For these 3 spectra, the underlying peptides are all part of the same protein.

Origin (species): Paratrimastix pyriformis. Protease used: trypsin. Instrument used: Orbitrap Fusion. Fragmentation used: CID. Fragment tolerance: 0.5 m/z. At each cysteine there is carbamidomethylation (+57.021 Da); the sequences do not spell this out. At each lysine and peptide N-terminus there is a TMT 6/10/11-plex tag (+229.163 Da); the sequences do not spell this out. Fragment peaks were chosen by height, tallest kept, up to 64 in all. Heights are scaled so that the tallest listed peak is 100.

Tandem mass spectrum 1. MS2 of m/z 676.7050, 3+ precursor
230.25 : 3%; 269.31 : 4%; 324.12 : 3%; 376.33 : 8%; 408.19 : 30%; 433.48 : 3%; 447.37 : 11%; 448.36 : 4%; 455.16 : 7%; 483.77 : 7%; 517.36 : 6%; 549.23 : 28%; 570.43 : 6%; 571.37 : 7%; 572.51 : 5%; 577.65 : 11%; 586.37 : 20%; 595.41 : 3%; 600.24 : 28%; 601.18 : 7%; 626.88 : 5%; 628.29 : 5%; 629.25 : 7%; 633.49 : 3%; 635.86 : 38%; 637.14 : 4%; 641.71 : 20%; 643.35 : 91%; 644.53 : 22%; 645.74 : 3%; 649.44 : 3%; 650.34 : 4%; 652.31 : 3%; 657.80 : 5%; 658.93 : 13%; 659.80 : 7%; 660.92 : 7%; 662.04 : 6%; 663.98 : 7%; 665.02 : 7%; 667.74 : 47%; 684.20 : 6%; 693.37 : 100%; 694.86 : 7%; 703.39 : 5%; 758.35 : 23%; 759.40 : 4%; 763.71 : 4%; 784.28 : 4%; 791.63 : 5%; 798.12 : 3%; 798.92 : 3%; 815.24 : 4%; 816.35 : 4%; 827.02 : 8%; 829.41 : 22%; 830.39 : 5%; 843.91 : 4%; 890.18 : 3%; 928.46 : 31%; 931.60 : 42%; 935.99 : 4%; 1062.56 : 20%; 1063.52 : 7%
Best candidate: LWSSIDMHADPVAK
Assignment confidence: 99%
Ions assigned: 693.37 -> b10^2, 643.35 -> y4, 931.60 -> b6, 635.86 -> b9^2, 549.23 -> y8^2, 600.24 -> b8^2, 758.35 -> y5, 644.53 -> y4 13C, 829.41 -> y6, 1062.56 -> b7, 447.37 -> y2, 827.02 -> b13^2, 376.33 -> y1, 483.77 -> y7^2, 1063.52 -> b7 13C, 830.39 -> y6 13C, 703.39 -> b4, 791.63 -> b12^2, 759.40 -> y5 13C, 448.36 -> y2 13C

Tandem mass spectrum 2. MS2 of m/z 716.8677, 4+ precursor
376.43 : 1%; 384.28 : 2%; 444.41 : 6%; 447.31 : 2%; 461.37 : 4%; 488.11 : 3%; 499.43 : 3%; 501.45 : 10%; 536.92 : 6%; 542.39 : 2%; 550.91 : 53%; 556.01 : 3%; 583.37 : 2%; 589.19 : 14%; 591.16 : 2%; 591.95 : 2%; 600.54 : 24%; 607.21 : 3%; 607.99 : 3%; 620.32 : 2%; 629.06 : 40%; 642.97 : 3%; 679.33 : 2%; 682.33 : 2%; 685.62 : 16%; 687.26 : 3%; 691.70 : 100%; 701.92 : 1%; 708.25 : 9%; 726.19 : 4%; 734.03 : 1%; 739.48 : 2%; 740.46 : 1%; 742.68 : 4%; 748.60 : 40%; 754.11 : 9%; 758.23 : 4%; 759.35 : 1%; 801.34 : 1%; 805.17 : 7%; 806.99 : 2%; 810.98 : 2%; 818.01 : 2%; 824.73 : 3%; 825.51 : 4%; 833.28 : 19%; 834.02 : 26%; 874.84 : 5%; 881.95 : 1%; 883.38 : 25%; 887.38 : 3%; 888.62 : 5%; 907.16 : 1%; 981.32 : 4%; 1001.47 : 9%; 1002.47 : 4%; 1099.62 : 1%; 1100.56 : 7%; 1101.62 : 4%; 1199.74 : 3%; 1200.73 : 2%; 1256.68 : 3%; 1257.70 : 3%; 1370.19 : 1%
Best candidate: MYYAENVVGLNPANPDAHTMAK
Assignment confidence: 99%
Ions assigned: 691.70 -> y11^2, 748.60 -> y12^2, 629.06 -> b9^2, 883.38 -> b14^2 or y15^2, 600.54 -> b8^2, 833.28 -> y14^2, 685.62 -> b10^2, 589.19 -> y15^3, 501.45 -> b6^2, 1001.47 -> b6, 805.17 -> y13^2, 1100.56 -> b7, 1101.62 -> b7 13C, 758.23 -> b4, 742.68 -> b11^2, 499.43 -> y12^3, 1199.74 -> b8, 642.97 -> y10^2, 687.26 -> b3, 1256.68 -> b9, 1200.73 -> b8 13C, 759.35 -> b4 13C

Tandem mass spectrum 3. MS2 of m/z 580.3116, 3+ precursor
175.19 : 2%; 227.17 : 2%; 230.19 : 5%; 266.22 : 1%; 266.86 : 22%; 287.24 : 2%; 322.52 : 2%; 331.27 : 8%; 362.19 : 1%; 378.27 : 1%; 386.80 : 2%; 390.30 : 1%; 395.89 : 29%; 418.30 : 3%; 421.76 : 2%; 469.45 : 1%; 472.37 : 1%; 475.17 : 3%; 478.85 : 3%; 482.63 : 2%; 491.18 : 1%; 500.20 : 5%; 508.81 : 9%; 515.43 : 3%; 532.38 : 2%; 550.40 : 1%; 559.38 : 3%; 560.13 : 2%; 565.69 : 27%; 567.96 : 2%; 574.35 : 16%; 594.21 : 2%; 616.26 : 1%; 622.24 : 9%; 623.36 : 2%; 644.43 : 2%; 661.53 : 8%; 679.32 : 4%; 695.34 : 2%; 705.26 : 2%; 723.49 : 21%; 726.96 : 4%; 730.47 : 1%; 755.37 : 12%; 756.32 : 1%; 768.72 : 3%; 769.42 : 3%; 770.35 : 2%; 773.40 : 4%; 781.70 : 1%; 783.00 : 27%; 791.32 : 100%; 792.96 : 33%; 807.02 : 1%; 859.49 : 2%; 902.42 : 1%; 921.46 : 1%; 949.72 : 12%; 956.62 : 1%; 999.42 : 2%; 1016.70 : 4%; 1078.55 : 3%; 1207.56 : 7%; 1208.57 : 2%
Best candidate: GMGFTPEEEKR
Assignment confidence: 99%
Ions assigned: 395.89 -> y4^2, 783.00 -> b10^2, 266.86 -> y2^2, 723.49 -> b5, 574.35 -> precursor-H2O^3, 949.72 -> b7, 622.24 -> b4, 508.81 -> y6^2, 331.27 -> y3^2, 1207.56 -> b9, 726.96 -> y10^2, 773.40 -> y4-NH3, 1016.70 -> y6, 1078.55 -> b8, 515.43 -> y2-NH3, 418.30 -> b2, 559.38 -> y7^2, 1208.57 -> b9 13C, 644.43 -> y3-NH3, 175.19 -> y1, 287.24 -> b1, 623.36 -> b4 13C

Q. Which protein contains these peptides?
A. beta-N-acetylhexosaminidase (PAPYR_883, A0ABQ8UT37).

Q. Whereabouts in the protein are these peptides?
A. MYYAENVVGLNPANPDAHTMAK (639-660), GMGFTPEEEKR (836-846), LWSSIDMHADPVAK (921-934).

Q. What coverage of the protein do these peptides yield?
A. Residues covered: 47; residues in the protein: 1038; coverage: 5%.